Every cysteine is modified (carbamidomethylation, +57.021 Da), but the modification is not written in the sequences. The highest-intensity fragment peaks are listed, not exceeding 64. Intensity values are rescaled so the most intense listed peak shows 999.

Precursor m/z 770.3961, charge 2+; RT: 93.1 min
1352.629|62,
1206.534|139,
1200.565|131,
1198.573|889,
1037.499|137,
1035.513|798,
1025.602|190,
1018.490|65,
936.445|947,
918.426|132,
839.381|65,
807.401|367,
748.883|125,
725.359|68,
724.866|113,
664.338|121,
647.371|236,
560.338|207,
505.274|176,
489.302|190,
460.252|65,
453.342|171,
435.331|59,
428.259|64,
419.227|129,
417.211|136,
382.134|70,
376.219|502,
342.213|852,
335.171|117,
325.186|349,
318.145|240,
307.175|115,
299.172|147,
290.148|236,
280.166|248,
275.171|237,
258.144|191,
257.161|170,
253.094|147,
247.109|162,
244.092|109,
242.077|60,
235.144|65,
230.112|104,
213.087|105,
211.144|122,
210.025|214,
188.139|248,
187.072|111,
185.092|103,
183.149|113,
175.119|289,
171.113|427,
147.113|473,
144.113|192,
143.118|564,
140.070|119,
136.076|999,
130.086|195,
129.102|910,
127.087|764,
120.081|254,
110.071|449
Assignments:
m/z 129.10: y1-H2O
m/z 130.09: y1-NH3
m/z 136.08: imm Y
m/z 147.11: y1
m/z 230.11: TQ internal
m/z 257.16: y2-H2O
m/z 258.14: y2-NH3
m/z 275.17: y2
m/z 325.19: b3-NH3
m/z 342.21: b3
m/z 376.22: y3
m/z 489.30: y4
m/z 505.27: b4
m/z 560.34: y5
m/z 647.37: y6
m/z 807.40: y7
m/z 918.43: y8-H2O
m/z 936.45: y8
m/z 1018.49: y9-NH3
m/z 1035.51: y9
m/z 1198.57: y10
Candidates:
  [Carbamyl]-AVKYVECSALTQK (confidence 95%)
Mods: carbamylation on the N-terminus | Mass error: +0.9 ppm | Explained intensity: 54% | From protein: Cell division control protein 42 homolog (CDC42, P60953) | Residues: 151-163 | Species: Homo sapiens | Order taken from the database: A1-K3

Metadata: Sample source (organism): Homo sapiens. Recorded for this sample: strain: LoVo. For digestion, trypsin was used. The peptide ions were fragmented by HCD.